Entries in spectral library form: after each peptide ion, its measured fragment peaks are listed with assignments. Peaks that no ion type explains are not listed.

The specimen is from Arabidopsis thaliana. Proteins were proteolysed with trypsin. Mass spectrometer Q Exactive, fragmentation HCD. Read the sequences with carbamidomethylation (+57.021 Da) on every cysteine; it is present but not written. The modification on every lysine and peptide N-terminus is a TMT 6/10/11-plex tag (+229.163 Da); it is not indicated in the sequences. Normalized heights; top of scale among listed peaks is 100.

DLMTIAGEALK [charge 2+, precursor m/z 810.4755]
<peaks>
- 1275.762|11% [y10]
- 1244.674|13% [b10]
- 1162.690|15% [y9]
- 1131.597|13% [b9]
- 1060.555|26% [b8]
- 1031.629|24% [y8]
- 930.585|14% [y7]
- 874.494|25% [b6]
- 817.501|45% [y6]
- 803.453|35% [b5]
- 801.961|18% [p-NH3^2]
- 801.475|18% [p-H2O^2]
- 785.446|10% [b5-H2O]
- 746.461|36% [y5]
- 690.367|43% [b4]
- 589.313|28% [b3]
- 560.398|23% [y3]
- 489.359|21% [y2]
- 458.280|27% [b2]
- 376.276|68% [y1]
- 345.197|48% [b1]
- 230.169|100% [whole tag]
</peaks>
Match confidence: 0.99

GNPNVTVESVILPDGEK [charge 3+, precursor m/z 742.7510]
<peaks>
- 1339.740|4% [b11]
- 1315.738|2% [y10]
- 1209.664|3% [b10-H2O 13C]
- 1208.653|3% [b10-H2O]
- 1127.587|10% [b9]
- 1109.575|24% [b9-H2O]
- 1040.557|5% [b8]
- 1000.591|16% [y7]
- 911.510|11% [b7]
- 887.502|18% [y6]
- 812.444|24% [b6]
- 794.436|15% [b6-H2O]
- 774.419|100% [y5]
- 756.408|3% [y5-H2O]
- 711.397|29% [b5]
- 683.402|4% [a5]
- 677.367|11% [y4]
- 612.328|12% [b4]
- 562.339|34% [y3]
- 401.234|10% [b2]
- 387.714|11% [y5^2]
- 376.275|17% [y1]
- 330.165|5% [internal TVE]
- 316.149|2% [internal VES]
- 298.137|9% [internal VES-H2O]
- 230.170|16% [whole tag]
- 229.117|2% [internal VE]
- 214.118|6% [internal NV]
- 213.086|2% [internal PD]
- 201.122|5% [internal VT]
- 173.127|3% [internal VT-CO]
</peaks>
Match confidence: 0.99

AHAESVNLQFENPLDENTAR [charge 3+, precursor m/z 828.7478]
<peaks>
- 1433.674|10% [y12]
- 1416.630|6% [y12-NH3]
- 1305.607|40% [y11]
- 1179.636|13% [b9]
- 1158.536|33% [y10]
- 1140.533|8% [y10-H2O]
- 1051.574|26% [b8]
- 1029.495|39% [y9]
- 1023.578|5% [a8]
- 938.489|42% [b7]
- 915.453|91% [y8]
- 898.427|6% [y8-NH3]
- 824.448|28% [b6]
- 818.400|16% [y7]
- 806.436|12% [b6-H2O]
- 796.448|9% [a6]
- 725.379|25% [b5]
- 707.366|13% [b5-H2O]
- 705.315|25% [y6]
- 638.346|29% [b4]
- 590.293|39% [y5]
- 581.805|14% [b9-NH3^2]
- 526.290|47% [b8^2]
- 509.301|15% [b3]
- 469.748|100% [b7^2]
- 461.244|17% [y4]
- 460.743|6% [b7-H2O^2]
- 458.228|10% [y8^2]
- 438.267|19% [b2]
- 412.726|13% [b6^2]
- 403.720|21% [b6-H2O^2]
- 363.192|42% [b5^2]
- 354.187|41% [b5-H2O^2]
- 319.676|23% [b4^2]
- 301.205|6% [b1]
- 301.149|5% [internal SVN]
- 277.117|5% [internal FE]
- 242.148|5% [internal LQ]
- 230.170|19% [whole tag]
- 228.134|6% [internal NL]
- 200.139|7% [internal NL-CO]
- 175.119|9% [y1]
- 120.081|11% [imm(F)]
</peaks>
Match confidence: 0.99

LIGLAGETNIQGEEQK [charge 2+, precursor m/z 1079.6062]
<peaks>
- 1533.770|8% [y12 13C]
- 1532.776|7% [y12]
- 1461.735|18% [y11]
- 1444.707|3% [y11-NH3]
- 1404.712|4% [y10]
- 1339.774|9% [b11]
- 1275.672|19% [y9]
- 1211.712|15% [b10]
- 1183.716|4% [a10]
- 1174.630|15% [y8]
- 1098.635|27% [b9]
- 1071.100|44% [p-NH3^2]
- 1060.581|17% [y7]
- 984.593|11% [b8]
- 947.498|34% [y6]
- 930.475|15% [y6-NH3]
- 929.490|7% [y6-H2O]
- 883.545|30% [b7]
- 855.553|8% [a7]
- 819.441|56% [y5]
- 762.421|9% [y4]
- 754.501|14% [b6]
- 697.480|48% [b5]
- 669.489|4% [a5]
- 633.377|28% [y3]
- 626.443|59% [b4]
- 615.369|5% [y3-H2O]
- 598.448|20% [a4]
- 513.359|55% [b3]
- 504.334|31% [y2]
- 487.309|4% [y2-NH3]
- 486.322|3% [y2-H2O]
- 456.337|53% [b2]
- 428.343|13% [a2]
- 376.275|35% [y1]
- 343.253|88% [b1]
- 315.259|37% [a1]
- 230.170|100% [whole tag]
</peaks>
Match confidence: 0.99

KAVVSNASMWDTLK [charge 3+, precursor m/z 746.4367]
<peaks>
- 1381.695|6% [y10]
- 1346.787|8% [b9]
- 1294.670|4% [y9]
- 1215.743|15% [b8]
- 1180.621|6% [y8]
- 1128.709|10% [b7]
- 1109.589|20% [y7]
- 1057.683|10% [b6]
- 1022.554|20% [y6]
- 943.625|7% [b5]
- 891.513|67% [y5]
- 866.464|6% [b12-NH3^2]
- 865.964|4% [b12-H2O^2]
- 856.601|12% [b4]
- 824.451|27% [b11^2]
- 766.940|5% [b10^2]
- 757.534|14% [b3]
- 740.432|10% [p-H2O^3]
- 705.435|71% [y4]
- 687.422|6% [y4-H2O]
- 673.896|23% [b9^2]
- 664.891|20% [b9-H2O^2]
- 658.471|7% [b2]
- 608.377|100% [b8^2]
- 599.371|44% [b8-H2O^2]
- 590.407|68% [y3]
- 587.428|7% [b1]
- 564.860|66% [b7^2]
- 529.342|61% [b6^2]
- 520.331|11% [b6-H2O^2]
- 489.360|26% [y2]
- 472.320|22% [b5^2]
- 428.803|23% [b4^2]
- 379.270|36% [b3^2]
- 376.276|50% [y1]
- 329.736|12% [b2^2]
- 302.113|4% [internal WD]
- 230.170|26% [whole tag]
- 159.091|22% [imm(W)]
</peaks>
Match confidence: 0.99

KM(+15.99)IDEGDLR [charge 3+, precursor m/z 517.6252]
<peaks>
- 900.438|2% [y8-CH4SO]
- 817.401|2% [y7]
- 632.335|23% [b7^2]
- 589.295|7% [y5]
- 574.821|2% [b6^2]
- 496.292|51% [p-CH4SO^3]
- 481.791|3% [b4^2]
- 460.249|2% [y4]
- 294.218|4% [b1^2]
- 288.203|100% [y2]
- 271.175|5% [y2-NH3]
- 230.170|13% [whole tag]
- 175.119|19% [y1]
- 158.092|4% [y1-NH3]
</peaks>
Match confidence: 0.99